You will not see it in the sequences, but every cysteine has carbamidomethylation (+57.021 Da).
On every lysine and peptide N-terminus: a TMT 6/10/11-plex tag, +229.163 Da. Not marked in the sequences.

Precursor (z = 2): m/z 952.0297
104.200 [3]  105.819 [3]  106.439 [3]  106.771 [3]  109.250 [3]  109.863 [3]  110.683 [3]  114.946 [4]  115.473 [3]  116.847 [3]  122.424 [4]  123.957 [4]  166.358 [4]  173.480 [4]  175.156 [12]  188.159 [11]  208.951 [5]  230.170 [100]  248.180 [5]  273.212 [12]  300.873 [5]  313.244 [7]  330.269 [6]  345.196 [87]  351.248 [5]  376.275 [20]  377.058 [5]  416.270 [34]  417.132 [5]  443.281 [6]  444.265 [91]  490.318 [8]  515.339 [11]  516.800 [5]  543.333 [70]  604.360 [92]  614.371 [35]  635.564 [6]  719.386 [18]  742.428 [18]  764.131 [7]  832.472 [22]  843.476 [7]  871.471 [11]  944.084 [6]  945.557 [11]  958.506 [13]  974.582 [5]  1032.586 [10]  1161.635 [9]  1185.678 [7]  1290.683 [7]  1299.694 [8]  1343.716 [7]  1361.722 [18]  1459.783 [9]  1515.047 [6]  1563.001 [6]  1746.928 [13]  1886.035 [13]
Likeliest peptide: DVVAQESLLDGGNK (confidence 99%)
PTMs: only the fixed ones
Formula: C76[13C]8H141N19[15N]2O28
Calculated monoisotopic mass: 1902.0464 Da
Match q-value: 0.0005
Species: Mus musculus
Measured neutral mass: 1902.045 Da
Peak annotations:
ion	m/z
intact tag	230.170
b1	345.196
y1	376.275
a2	416.270
b2	444.265
y2	490.318
a3	515.339
y8++	516.800
b3	543.333
y4	604.360
b4	614.371
y5	719.386
b5	742.428
y6	832.472
a6	843.476
b6	871.471
y7	945.557
b7	958.506
y8	1032.586
y9	1161.635
b10	1299.694
y12	1459.783

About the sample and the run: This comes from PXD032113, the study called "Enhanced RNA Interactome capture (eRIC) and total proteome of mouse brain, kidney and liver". Sample source (organism): Mus musculus. The sample: strain: C57BL/6J; genotype: wild type. Protease: trypsin. Measured on Orbitrap Fusion Lumos.